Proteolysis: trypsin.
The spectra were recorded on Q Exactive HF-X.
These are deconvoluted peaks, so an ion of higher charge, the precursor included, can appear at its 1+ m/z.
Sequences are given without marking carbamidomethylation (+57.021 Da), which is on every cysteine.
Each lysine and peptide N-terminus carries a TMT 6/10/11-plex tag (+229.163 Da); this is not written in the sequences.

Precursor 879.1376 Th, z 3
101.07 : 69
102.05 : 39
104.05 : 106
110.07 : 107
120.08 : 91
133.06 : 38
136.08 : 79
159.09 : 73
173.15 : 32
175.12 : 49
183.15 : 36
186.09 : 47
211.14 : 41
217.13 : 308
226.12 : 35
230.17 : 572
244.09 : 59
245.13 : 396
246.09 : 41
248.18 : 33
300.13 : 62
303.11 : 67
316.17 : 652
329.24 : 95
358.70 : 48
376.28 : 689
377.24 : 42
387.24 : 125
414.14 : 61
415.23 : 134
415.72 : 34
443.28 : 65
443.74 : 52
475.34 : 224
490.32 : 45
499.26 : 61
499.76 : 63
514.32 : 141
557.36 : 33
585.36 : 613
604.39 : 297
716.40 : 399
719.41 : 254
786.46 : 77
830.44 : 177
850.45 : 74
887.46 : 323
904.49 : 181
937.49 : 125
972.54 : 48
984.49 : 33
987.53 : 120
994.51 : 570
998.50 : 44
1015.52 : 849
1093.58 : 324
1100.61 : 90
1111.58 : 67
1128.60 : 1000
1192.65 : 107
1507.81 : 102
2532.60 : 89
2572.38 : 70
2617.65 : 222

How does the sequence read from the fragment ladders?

Neutral mass 2634.391 Da (precursor m/z 879.1376, 3+).

y ions read from the C-terminal end; the starting point is water plus a proton (19.018):
y1 376.28: +357.26 = K(+229.16)
y2 475.34: +99.06 = V
y3 604.39: +129.05 = E
y4 719.41: +115.02 = D
y5 850.45: +131.04 = M
y6 937.49: +87.04 = S
y7 994.51: +57.02 = G
y8 1093.58: +99.07 = V
y9 1192.65: +99.07 = V
y? 1507.81: +315.16 = a stretch that the mass alone does not identify
Going from the last y ion to the whole peptide (MH+): 1127.59 = a stretch that the mass alone does not identify

Starting from a proton (1.007), the b series reads from the N-terminus:
b1 329.24: +328.23 = V with the terminal +229.16
b2 443.28: +114.04 = N
b3 514.32: +71.04 = A
b4 585.36: +71.04 = A
b5 716.40: +131.04 = M
b6 830.44: +114.04 = N
b7 887.46: +57.02 = G
b8 1015.52: +128.06 = Q
b9 1128.60: +113.08 = L/I

Together the steps give VNAAMNGQL<gap 315.16>VVGSMDEVK, with each open stretch written as its mass. Mass does not tell L from I, so L stands for either.

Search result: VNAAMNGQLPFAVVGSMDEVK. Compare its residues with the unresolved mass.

315.16 Da is PFA, whose residues add up to 315.158.
The peptide's calculated mass is 2634.392 Da.

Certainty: 0.99
Peaks accounted for: 101.07: Imm-Q, 102.05: Imm-E, 104.05: Imm-M, 120.08: Imm-F, 183.15: internal-LP-CO, 186.09: internal-NA, 211.14: internal-LP, 217.13: internal-PF-CO, 230.17: whole tag, 245.13: internal-PF, 246.09: internal-MN, 300.13: internal-NGQ, 303.11: internal-MNG, 316.17: internal-PFA, 329.24: b1, 376.28: y1, 415.23: internal-PFAV, 443.28: b2, 475.34: y2, 514.32: b3, 557.36: a4, 585.36: b4, 604.39: y3, 716.40: b5, 719.41: y4, 830.44: b6, 850.45: y5, 887.46: b7, 937.49: y6, 987.53: a8, 994.51: y7, 998.50: b8-NH3, 1015.52: b8, 1093.58: y8, 1100.61: a9, 1111.58: b9-NH3, 1128.60: b9, 1192.65: y9, 1507.81: y12